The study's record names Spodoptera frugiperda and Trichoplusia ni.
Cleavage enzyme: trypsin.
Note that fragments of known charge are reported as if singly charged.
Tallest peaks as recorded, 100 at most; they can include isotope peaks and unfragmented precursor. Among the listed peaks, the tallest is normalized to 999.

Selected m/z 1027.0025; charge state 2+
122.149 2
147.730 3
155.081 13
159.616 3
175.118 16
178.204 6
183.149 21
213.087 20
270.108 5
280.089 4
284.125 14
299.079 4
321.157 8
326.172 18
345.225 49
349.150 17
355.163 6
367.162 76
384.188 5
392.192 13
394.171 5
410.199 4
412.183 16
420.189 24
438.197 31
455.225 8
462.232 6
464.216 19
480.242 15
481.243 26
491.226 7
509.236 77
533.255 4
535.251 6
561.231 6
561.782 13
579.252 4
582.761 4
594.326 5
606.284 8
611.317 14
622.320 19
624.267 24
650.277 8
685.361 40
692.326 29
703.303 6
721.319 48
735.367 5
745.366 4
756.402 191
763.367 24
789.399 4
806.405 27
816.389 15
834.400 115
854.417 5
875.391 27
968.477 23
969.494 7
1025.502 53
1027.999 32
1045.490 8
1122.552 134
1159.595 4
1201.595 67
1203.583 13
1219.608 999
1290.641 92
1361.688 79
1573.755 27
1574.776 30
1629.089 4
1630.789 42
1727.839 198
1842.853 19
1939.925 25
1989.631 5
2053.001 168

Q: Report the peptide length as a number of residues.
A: The peptide is 22 residues long.

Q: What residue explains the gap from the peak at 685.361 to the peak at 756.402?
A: The gap comes to 71.041. The residue that fits is alanine (A), residue mass 71.037.

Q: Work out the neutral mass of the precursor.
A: From (m/z − 1.00728) × 2 we get 2051.990 Da.

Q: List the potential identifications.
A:
  LPDPGPDAAPPGPDAPAGDAVR (confident, 99%)

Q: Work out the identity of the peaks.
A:
175.118: y1+
345.225: y3+
685.361: y7+
756.402: y8+
968.477: y10+
1122.552: y12+
561.782: y12++
1219.608: y13+
1290.641: y14+
1361.688: y15+
1573.755: y17+
1630.789: y18+
1727.839: y19+
1842.853: y20+
1939.925: y21+
326.172: b3+
480.242: b5+
692.326: b7+
763.367: b8+
834.400: b9+
854.417: y9-NH3+
1201.595: y13-H2O+
462.232: b5-H2O+
745.366: b8-H2O+
816.389: b9-H2O+
183.149: a2+
735.367: a8+
806.405: a9+
2053.001: precursor+
155.081: internal-PG
213.087: internal-PD
270.108: internal-DPG
284.125: internal-PDA
355.163: internal-PDAA
367.162: internal-PDPG
412.183: internal-PAGDA
438.197: internal-PGPDA
464.216: internal-PDPGP
509.236: internal-PGPDAA
535.251: internal-PPGPDA

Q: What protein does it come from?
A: LOW QUALITY PROTEIN: E3 ubiquitin-protein ligase COP1-like (LOC113505433, A0A7E5WSV4, Trichoplusia ni), residues 222 to 243; the same sequence is also encoded elsewhere (other genes: 1).

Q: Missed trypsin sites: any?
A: No site was missed.

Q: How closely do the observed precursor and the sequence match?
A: Error in ppm: -0.4 (calculated m/z 1027.0029).

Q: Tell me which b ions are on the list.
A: b3, b5, b7, b8 and b9.